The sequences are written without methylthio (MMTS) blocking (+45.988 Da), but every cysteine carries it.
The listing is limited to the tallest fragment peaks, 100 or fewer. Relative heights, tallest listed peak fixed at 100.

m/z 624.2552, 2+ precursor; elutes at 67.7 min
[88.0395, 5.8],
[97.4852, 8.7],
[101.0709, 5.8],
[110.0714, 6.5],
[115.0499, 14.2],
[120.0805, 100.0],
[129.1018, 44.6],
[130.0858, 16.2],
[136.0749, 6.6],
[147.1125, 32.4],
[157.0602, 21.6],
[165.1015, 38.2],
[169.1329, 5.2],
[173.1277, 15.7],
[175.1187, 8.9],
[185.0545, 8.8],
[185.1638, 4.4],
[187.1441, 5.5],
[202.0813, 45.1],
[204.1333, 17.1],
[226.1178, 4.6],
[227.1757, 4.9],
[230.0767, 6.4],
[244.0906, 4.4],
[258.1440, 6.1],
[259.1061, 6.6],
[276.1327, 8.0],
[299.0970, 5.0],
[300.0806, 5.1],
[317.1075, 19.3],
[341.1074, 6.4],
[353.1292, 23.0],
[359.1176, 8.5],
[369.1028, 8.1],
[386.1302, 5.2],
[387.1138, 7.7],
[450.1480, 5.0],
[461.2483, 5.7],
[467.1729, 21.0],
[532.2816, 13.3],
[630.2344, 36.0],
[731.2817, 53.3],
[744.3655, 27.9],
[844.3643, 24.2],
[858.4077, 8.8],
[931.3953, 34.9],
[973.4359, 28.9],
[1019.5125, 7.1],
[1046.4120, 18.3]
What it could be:
1. SNDSLTYNCGK	secure, 99%
Elemental formula: C49H78N14O20S2 | Calculated monoisotopic mass: 1246.4958 Da | Precursor error: +0.0 ppm | Measured neutral mass: 1246.496 Da
What each peak is: 88.0395 -> immonium D, 129.1018 -> y_1-H2O, 130.0858 -> y_1-NH3, 136.0749 -> immonium Y, 147.1125 -> y_1, 185.0545 -> b_2-NH3, 202.0813 -> b_2, 204.1333 -> y_2, 230.0767 -> internal ND, 299.0970 -> b_3-H2O, 300.0806 -> b_3-NH3, 317.1075 -> b_3, 353.1292 -> y_3, 386.1302 -> b_4-H2O, 387.1138 -> b_4-NH3, 450.1480 -> y_4-NH3, 467.1729 -> y_4, 630.2344 -> y_5, 731.2817 -> y_6, 844.3643 -> y_7, 931.3953 -> y_8

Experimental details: organism=Saccharomyces cerevisiae. Experimental condition: material: whole cell lysate, affinity pulldown eluate; medium: YPD; time: mid-exponential phase. Cleaved with trypsin. Acquisition instrument: Q Exactive.